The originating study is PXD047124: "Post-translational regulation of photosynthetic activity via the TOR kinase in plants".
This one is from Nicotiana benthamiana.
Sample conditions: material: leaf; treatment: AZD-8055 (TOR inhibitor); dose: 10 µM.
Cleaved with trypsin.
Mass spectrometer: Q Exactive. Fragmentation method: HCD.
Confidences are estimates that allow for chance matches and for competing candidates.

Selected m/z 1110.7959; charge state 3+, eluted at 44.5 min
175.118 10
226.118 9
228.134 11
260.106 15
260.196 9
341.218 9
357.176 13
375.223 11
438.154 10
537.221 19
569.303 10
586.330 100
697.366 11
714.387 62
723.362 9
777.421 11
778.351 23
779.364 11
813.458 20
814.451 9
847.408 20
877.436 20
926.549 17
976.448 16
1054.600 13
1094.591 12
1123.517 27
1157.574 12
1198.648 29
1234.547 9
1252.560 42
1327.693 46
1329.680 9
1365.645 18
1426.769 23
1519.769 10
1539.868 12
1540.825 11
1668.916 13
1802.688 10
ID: LNEVNGLDEEDDGDGDDYIEFEDEDIDKI
Certainty: 90%
Formula: C139H204N32O63
Explained intensity: 26%
Backbone bonds with an ion: 10 of 28
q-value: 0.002
Measured neutral mass: 3329.366 Da
Residues the ladder does not order: L1-N2, V4-D17, D23-I26, K28-I29
Labelled peaks: 228.13 = b2; 260.20 = y2; 357.18 = b3; 375.22 = y3; 723.36 = b7-NH3; 847.41 = y7; 976.45 = y8; 1123.52 = y9; 1234.55 = y10-H2O; 1252.56 = y10; 1365.65 = y11; 1802.69 = b17